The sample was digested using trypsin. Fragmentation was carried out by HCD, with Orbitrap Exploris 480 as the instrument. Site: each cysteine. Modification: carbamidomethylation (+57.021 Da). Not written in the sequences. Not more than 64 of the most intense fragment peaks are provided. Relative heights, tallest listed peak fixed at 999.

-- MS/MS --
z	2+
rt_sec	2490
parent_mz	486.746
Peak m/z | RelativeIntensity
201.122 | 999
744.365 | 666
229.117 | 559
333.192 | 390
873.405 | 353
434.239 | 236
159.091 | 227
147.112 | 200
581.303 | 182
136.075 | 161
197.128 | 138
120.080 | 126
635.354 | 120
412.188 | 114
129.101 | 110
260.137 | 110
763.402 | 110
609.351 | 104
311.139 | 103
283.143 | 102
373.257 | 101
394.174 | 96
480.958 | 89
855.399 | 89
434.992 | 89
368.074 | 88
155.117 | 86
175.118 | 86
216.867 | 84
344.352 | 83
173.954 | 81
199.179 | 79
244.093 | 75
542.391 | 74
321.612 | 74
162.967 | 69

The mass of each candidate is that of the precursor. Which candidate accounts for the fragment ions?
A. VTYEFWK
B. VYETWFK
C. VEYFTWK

C
A count of matched b and y ions gives 4 for A, 3 for B and 7 for C.

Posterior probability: 99%
Peak labels: a2 = 201.122 | y5 = 744.365 | b2 = 229.117 | y2 = 333.192 | y6 = 873.405 | y3 = 434.239 | Imm-W = 159.091 | y1 = 147.112 | y4 = 581.303 | Imm-Y = 136.075 | Imm-F = 120.080 | y1-H2O = 129.101 | int(YF) = 311.139 | int(YF-CO) = 283.143 | y6-H2O = 855.399